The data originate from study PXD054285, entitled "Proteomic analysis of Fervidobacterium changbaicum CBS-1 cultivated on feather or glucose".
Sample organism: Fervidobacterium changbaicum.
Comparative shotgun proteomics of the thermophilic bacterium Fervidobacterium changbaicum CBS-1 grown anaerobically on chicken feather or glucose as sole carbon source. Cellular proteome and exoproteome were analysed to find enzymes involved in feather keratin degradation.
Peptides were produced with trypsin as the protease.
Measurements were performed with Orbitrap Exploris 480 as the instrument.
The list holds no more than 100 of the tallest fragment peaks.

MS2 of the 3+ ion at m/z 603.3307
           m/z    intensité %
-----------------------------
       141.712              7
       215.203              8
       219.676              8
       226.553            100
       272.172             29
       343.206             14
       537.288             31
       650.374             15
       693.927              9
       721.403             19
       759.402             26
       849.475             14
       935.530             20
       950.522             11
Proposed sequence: SSIRDTVVTGAALGHPAR
ID confidence: 90%
Alternative assignments: none close
Formula: C76H130N26O25 | Monoisotopic mass: 1806.9700 Da | Mass error: +0.1 ppm | Intensity explained: 42% | Neutral mass: 1806.970 Da | Residues the ladder does not order: S1-V7, G10-A11, G14-H15, P16-R18
Peak labels: 537.29 = y5; 759.40 = b7; 721.40 = y7; 650.37 = y6; 343.21 = y3; 849.48 = y9; 950.52 = y10